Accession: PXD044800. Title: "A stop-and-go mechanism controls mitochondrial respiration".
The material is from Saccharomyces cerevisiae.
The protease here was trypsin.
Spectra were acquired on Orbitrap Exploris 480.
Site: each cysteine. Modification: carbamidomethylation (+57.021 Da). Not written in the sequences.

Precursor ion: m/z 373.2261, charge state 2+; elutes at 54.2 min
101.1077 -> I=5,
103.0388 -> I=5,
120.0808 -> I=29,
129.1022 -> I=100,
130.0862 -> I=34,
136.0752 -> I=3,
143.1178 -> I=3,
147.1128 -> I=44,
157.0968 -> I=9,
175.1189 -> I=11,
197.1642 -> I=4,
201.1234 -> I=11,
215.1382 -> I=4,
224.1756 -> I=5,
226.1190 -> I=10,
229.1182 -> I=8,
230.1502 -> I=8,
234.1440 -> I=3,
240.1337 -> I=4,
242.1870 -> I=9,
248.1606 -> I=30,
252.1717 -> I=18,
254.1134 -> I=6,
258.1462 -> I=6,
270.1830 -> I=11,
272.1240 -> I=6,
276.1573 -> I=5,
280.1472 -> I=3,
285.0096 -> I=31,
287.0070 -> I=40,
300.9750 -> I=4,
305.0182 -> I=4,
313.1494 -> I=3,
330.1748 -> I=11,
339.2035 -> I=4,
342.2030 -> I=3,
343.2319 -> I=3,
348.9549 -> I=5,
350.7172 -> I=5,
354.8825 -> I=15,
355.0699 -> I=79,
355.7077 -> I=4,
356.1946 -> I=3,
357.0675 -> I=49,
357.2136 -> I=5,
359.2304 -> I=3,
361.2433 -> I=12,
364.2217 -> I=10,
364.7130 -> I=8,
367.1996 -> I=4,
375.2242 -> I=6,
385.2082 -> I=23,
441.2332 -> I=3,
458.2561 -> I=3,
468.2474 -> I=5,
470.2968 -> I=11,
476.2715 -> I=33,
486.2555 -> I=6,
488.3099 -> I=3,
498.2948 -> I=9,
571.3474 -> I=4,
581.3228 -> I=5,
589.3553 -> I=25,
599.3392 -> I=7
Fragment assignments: y1 = 147.1128, y2 = 248.1606, y3 = 361.2433, y5 = 589.3553, b2 = 157.0968, b3 = 272.1240, b4 = 385.2082, b5 = 498.2948, b6 = 599.3392, y1-NH3 = 130.0862, y2-H2O = 230.1502, y3-H2O = 343.2319, y5-H2O = 571.3474, b3-H2O = 254.1134, b4-H2O = 367.1996, a2 = 129.1022, a4 = 357.2136, a5 = 470.2968, precursor-H2O++ = 364.2217, precursor-NH3++ = 364.7130, DI-CO internal = 201.1234, LT internal = 215.1382, DI internal = 229.1182, DIL internal = 342.2030, imm. K = 101.1077
Plausible peptides:
1) VGDILTK | probable
Modified residues: none
Elemental formula: C33H60N8O11
Share of listed intensity explained: 46%
Backbone bonds with an ion: 5 of 6
Neutral mass: 744.438 Da
Peptide ends: one end was not made by the enzyme
Order not shown by the fragments: V1-G2